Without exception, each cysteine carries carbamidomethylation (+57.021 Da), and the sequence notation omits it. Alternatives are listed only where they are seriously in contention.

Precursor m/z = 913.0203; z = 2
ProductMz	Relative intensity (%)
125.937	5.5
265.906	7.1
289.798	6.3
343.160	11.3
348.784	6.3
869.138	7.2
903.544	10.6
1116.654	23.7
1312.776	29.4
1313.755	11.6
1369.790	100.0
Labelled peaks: 903.544 y8 | 1116.654 y11 | 1312.776 y13 | 1369.790 y14 | 343.160 b4
Best candidate: EAAALGPVGGVFNLAAVLR [0.90]
Elemental formula: C83H137N23O23; Mass error: +0.2 ppm; Share of listed intensity explained: 80%; Cleavages seen: 5 of 18; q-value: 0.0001; Protein's organism: Trichoplusia ni; Order taken from the database: E1-A4, P7-V8, G9-V11, F12-R19

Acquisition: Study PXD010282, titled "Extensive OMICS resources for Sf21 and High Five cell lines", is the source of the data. Species in the dataset: Spodoptera frugiperda and Trichoplusia ni. Sample details: strain: High Five; material: cells; extract: tryptic peptides, high pH reversed-phase prefractionated; method: MaxQuant Andromeda peak list, HCD FTMS. Cleavage enzyme: trypsin. The peak lists were processed by MaxQuant, which moves fragments of known charge to their 1+ m/z.